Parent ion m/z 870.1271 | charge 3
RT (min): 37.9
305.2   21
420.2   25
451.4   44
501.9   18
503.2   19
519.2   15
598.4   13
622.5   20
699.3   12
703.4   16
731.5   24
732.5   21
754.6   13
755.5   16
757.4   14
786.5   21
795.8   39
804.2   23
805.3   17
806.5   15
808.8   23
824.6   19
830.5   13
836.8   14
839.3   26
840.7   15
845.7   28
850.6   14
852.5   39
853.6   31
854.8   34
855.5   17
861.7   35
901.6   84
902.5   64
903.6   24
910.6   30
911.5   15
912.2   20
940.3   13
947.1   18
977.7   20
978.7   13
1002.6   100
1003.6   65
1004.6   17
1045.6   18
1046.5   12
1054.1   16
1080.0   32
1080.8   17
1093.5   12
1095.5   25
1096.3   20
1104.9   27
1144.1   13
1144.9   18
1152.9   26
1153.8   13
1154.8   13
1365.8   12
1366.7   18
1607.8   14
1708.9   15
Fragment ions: 305.2 = y3; 420.2 = y4; 519.2 = y5; 731.5 = y7; 830.5 = y8; 977.7 = y9; 1365.8 = y13; 1080.0 = y20++; 808.8 = y22+++; 451.4 = b4; 910.6 = b8; 622.5 = b11++; 1045.6 = b19++; 1095.5 = b20++; 1152.9 = b21++; 911.5 = b8 isotope; 978.7 = y9 isotope
Proposed sequence: GKHKPQYAPHVDTGDFVIVVN[+0.9840]ASK
Match probability: 85%
Next best: none
Mods: deamidation on N21
Monoisotopic mass: 2607.3445 Da
Precursor mass error: +5.7 ppm
Backbone bonds with an ion: 10 of 23
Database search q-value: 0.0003
Protein: Large ribosomal subunit protein uL13 (rplM, U1G9I8)
Organism: Cutibacterium granulosum
Neutral mass: 2607.359 Da
Residues the ladder does not order: G1-K2, H3-K4, P5-A8, P9-V11, D12-D15, I18-V19, A22-K24

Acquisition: The sample derives from Cutibacterium granulosum DSM 20700. enzyme=trypsin. Fragmentation by CID; spectra measured on Orbitrap Fusion Lumos. MS2 resolution: low (0.5 m/z tolerance).